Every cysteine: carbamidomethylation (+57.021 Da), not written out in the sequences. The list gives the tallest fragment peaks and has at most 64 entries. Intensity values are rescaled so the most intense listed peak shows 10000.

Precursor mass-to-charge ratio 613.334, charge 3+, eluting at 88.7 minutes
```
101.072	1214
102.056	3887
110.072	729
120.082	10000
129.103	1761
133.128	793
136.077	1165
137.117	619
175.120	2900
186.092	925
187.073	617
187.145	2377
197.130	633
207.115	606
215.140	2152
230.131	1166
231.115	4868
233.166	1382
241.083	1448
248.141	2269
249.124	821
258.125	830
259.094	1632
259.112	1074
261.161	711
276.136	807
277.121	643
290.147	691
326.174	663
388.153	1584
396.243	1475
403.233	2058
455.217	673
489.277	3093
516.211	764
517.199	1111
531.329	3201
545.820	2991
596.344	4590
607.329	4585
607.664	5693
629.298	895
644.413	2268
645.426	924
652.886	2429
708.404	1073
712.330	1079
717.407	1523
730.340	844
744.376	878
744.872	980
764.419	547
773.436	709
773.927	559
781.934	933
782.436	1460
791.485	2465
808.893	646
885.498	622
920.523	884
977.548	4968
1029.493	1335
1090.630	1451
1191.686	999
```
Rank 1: QFEELTLGEFLKLDR
Probability: 0.99
Modifications: none | Elemental formula: C84H132N20O26 | Matched intensity: 81% | Bonds covered: 13 of 14 | Species: Homo sapiens | Residues the ladder does not order: Q1-F2
Interpreted peaks:
101.072 a1+
102.056 imm(E)
120.082 imm(F)
175.120 y1+
187.073 internal GE
187.145 internal LT-CO
197.130 internal LT-H2O
215.140 internal LT
233.166 internal FL-CO
241.083 internal EE-H2O
248.141 a2+
249.124 internal FE-CO
258.125 b2-H2O+
259.094 internal EE
259.112 b2-NH3+
261.161 internal FL
276.136 b2+
277.121 internal FE
290.147 y2+
388.153 b3-NH3+
396.243 y6++
403.233 y3+
489.277 y8++
516.211 b4-H2O+
517.199 b4-NH3+
531.329 y4+
545.820 y9++
596.344 y10++
607.329 precursor-H2O+++
607.664 precursor-H2O+++ M+1
629.298 b5-H2O+
644.413 y5+
652.886 y11++
708.404 y12-H2O++
717.407 y12++
730.340 b6-H2O+
781.934 y13++
782.436 y13++ M+1
791.485 y6+
920.523 y7+
977.548 y8+
1029.493 b9-H2O+
1090.630 y9+
1191.686 y10+

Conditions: The sample comes from Homo sapiens. Sample details: extract: whole proteome; method: triplex SILAC (light/medium/heavy), basic reversed-phase fractionation, Q Exactive; silac mix: light DMSO, medium lenalidomide 1 uM, heavy lenalidomide 10 uM; fraction: 19. Proteins were subjected to digestion with trypsin. Precursors were fragmented using HCD.